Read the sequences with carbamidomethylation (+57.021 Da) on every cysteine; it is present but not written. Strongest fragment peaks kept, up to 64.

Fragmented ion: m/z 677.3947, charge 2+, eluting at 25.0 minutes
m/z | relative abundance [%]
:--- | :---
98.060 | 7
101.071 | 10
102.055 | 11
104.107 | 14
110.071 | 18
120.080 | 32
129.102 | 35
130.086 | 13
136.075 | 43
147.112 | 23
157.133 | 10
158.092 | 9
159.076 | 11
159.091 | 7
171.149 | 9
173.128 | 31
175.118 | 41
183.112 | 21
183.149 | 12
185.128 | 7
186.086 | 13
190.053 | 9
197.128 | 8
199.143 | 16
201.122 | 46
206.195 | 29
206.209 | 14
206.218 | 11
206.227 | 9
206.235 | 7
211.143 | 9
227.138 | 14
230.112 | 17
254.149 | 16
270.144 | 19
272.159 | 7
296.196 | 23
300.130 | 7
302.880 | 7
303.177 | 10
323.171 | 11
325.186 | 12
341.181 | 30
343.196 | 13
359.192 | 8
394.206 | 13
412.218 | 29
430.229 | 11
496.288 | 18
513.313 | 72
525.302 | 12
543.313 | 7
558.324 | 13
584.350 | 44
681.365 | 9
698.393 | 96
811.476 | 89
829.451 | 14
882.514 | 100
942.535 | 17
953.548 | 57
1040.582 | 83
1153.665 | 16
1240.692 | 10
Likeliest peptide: LSLSAALNAPIQR - secure, 99%
Molecular formula: C59H104N18O18; Backbone bonds with an ion: 11 of 12; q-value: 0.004; Species: Mus musculus; Precursor neutral mass: 1352.775 Da; Order not shown by the fragments: P10-I11
Peaks accounted for:
* 175.118 = y(1)
* 303.177 = y(2)
* 513.313 = y(4)
* 584.350 = y(5)
* 698.393 = y(6)
* 811.476 = y(7)
* 882.514 = y(8)
* 953.548 = y(9)
* 1040.582 = y(10)
* 1153.665 = y(11)
* 1240.692 = y(12)
* 201.122 = b(2)
* 543.313 = b(6)
* 158.092 = y(1)-NH3
* 496.288 = y(4)-NH3
* 681.365 = y(6)-NH3
* 183.112 = b(2)-H2O
* 296.196 = b(3)-H2O
* 525.302 = b(6)-H2O
* 173.128 = a(2)
* 157.133 = internal-AL-CO
* 159.076 = internal-SA
* 183.149 = internal-PI-CO
* 185.128 = internal-AL
* 186.086 = internal-NA
* 211.143 = internal-PI
* 230.112 = internal-SAA
* 254.149 = internal-LSA-H2O
* 272.159 = internal-LSA
* 343.196 = internal-LSAA
* 359.192 = internal-SLSA
* 101.071 = immonium Q

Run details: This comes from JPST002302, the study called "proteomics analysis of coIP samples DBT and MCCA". Material from Mus musculus was analysed. Proteins were proteolysed with trypsin. The measurements used Q Exactive as the mass spectrometer and HCD for fragmentation.